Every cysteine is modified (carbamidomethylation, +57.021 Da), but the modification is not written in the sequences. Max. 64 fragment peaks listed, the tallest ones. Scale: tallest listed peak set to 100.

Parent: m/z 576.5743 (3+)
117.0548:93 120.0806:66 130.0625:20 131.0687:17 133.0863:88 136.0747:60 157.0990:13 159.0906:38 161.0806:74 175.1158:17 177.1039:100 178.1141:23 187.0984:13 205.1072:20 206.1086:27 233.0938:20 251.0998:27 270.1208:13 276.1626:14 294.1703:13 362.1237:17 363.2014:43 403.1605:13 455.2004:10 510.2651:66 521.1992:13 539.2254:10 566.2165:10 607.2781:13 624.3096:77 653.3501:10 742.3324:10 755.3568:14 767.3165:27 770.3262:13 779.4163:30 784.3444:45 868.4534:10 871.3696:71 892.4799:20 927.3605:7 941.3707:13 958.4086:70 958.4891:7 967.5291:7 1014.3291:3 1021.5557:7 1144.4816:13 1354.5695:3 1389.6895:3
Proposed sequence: GFYSEWSSCNFSTR, 99%
Modifications: only the fixed ones
Molecular formula: C76H102N20O25S
Explained intensity: 55%
Protein: Poly [ADP-ribose] polymerase (LOC101514608, A0A1S2YKV2)
Precursor neutral mass: 1726.701 Da
Fragment assignments: imm F (120.08) | imm Y (136.07) | imm W (159.09) | y(1) (175.12) | a(2) (177.10) | y(2) (276.16) | y(3) (363.20) | int. SEW (403.16) | b(4) (455.20) | y(4) (510.27) | b(5)-H2O (566.22) | y(5)-NH3 (607.28) | y(5) (624.31) | y(6)-NH3 (767.32) | b(6) (770.33) | y(6) (784.34) | y(7) (871.37) | y(8)-NH3 (941.37) | y(8) (958.41) | y(9) (1144.48)

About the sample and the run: Species sampled: Cicer arietinum. Sample conditions: material: seed; extract: TiO2 phosphopeptide enrichment. The proteins underwent trypsin digestion. The instrument in this experiment was TripleTOF 6600.